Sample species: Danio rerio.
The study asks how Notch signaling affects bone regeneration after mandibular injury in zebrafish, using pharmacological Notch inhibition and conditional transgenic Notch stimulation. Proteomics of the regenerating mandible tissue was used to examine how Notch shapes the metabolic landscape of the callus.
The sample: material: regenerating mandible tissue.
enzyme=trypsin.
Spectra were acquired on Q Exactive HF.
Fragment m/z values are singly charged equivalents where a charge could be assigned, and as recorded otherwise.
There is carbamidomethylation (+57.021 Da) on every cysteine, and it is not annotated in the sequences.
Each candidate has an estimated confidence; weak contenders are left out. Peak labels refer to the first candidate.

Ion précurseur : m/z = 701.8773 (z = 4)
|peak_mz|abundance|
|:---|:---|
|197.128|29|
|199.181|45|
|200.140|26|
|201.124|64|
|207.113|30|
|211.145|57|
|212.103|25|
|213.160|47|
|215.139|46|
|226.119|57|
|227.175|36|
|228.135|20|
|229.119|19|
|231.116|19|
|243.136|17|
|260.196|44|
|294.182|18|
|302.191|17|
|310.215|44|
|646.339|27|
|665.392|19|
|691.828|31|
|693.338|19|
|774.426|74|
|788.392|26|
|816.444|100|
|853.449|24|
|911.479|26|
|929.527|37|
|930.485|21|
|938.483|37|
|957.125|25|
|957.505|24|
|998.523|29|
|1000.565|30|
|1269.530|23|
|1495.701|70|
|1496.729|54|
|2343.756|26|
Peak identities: y2 +LK at 260.196 | y5 +EQE at 646.339 | y7 +LG at 816.444 | y8 +I at 929.527 | y9 +A at 1000.565 | b2 +LL at 227.175 | b17²⁺ at 938.483 | b6-H2O at 665.392 | a2 at 199.181
Shortlist:
* LLSQLQHCEDTGIPLVAILGEQELK: probable, 90%
Modifications: only the fixed ones | Chemical formula: C123H206N32O40S | Theoretical neutral mass: 2803.4790 Da | Mass error: +0.4 ppm | Intensity explained: 27% | Bonds covered: 6 of 24 | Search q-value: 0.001 | Species: Danio rerio | Order not fixed by the main ion series: S3-V16, L19-G20, E21-E23, L24-K25